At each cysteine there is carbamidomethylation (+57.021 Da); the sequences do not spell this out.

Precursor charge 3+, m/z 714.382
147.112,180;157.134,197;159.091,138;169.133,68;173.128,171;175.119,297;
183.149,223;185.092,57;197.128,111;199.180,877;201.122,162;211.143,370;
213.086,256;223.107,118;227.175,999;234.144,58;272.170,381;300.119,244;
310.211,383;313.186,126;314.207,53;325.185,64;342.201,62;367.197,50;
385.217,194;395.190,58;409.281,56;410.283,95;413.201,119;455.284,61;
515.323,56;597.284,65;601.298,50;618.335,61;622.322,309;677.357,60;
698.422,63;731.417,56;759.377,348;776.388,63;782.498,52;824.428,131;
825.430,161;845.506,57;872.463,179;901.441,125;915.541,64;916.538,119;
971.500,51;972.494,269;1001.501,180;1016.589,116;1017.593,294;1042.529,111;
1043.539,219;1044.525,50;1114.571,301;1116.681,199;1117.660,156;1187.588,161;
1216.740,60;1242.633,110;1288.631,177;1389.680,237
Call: LLLPDSLTTWEIHGMSLSK
Estimated probability: 0.99
Also possible: none found
Formula: C97H157N23O29S
Calculated mass: 2140.1238 Da
Cleavages seen: 11 of 18
Precursor neutral mass: 2140.124 Da
Annotation: b2 at 227.175, a2 at 199.180, y7 at 759.377, y6 at 622.322, int PDS at 300.119, y12 at 1389.680, y9 at 1001.501, y1 at 147.112, y8 at 872.463, y11 at 1288.631, y10 at 1187.588, imm W at 159.091, y16++ at 901.441, int LPDS at 413.201, y2 at 234.144, y16+++ at 601.298

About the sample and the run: The proteins had been digested by trypsin.